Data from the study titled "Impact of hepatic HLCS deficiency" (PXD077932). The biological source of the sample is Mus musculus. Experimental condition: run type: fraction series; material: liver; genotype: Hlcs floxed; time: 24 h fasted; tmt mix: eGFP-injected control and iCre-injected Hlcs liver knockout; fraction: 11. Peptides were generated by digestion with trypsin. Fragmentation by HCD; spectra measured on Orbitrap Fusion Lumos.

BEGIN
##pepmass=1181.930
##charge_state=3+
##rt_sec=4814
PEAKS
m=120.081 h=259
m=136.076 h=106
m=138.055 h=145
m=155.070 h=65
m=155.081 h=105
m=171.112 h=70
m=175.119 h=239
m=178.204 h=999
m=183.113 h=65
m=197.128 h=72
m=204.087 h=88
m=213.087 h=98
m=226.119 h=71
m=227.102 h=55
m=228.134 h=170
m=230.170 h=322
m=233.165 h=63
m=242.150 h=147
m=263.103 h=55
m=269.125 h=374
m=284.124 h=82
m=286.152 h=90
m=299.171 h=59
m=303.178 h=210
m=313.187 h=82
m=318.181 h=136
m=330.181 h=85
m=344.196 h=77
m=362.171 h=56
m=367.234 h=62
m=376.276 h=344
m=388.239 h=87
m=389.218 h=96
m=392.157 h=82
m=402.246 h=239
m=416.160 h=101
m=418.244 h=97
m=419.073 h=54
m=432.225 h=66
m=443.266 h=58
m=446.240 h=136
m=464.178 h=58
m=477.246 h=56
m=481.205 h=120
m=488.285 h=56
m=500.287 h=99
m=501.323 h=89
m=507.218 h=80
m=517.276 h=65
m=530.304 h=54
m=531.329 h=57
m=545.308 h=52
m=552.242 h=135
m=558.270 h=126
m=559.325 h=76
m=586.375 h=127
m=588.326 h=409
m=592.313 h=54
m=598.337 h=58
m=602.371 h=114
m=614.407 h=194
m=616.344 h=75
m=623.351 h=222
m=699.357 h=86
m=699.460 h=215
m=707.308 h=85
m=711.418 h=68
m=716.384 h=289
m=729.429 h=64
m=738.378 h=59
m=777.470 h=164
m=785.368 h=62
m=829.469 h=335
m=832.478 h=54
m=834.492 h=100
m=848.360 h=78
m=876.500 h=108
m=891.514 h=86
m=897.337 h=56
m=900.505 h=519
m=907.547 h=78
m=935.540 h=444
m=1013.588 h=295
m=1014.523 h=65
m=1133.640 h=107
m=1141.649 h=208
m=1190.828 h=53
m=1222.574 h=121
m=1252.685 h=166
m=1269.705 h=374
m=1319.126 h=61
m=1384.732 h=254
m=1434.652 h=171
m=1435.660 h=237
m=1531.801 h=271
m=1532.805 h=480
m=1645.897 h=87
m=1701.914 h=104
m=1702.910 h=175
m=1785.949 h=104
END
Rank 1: VGALGFLAFPGNPDAPGNM(+15.99)GLFDQQLALQWVQR
Confidence: likely, 65%
Runners-up: VGALGFLAFP(+15.99)GNPDAPGNMGLFDQQLALQWVQR, long shot, 15%; VGALGFLAFPGNPDAP(+15.99)GNMGLFDQQLALQWVQR, long shot, 15%
Protein: Cholinesterase (Bche, Q03311)
Residues: 177-209
Taxon: Mus musculus
Precursor neutral mass: 3542.768 Da
Annotation for the leading candidate: 900.51 is y7, 1532.81 is y12 13C, 588.33 is y4, 1269.71 is y10, 269.13 is int PGN, 829.47 is y6, 1013.59 is y8, 716.38 is y5, 1531.80 is y12, 120.08 is Imm-F, 1384.73 is y11, 402.25 is y3, 175.12 is y1, 303.18 is y2, 1141.65 is y9, 1702.91 is y14 13C, 228.13 is b3, 1252.69 is y10-NH3, 242.15 is int GAL, 318.18 is int LGF, 552.24 is int PGNPDA, 481.21 is int PGNPD, 876.50 is b9, 1701.91 is y14, 416.16 is int PGNM(+15.99), 389.22 is int ALGF, 286.15 is y2-NH3, 699.36 is y5-NH3, 313.19 is int QLA, 284.12 is int PDA, 226.12 is int APG, 711.42 is b8-H2O, 729.43 is b8, 299.17 is int GALG, 545.31 is b6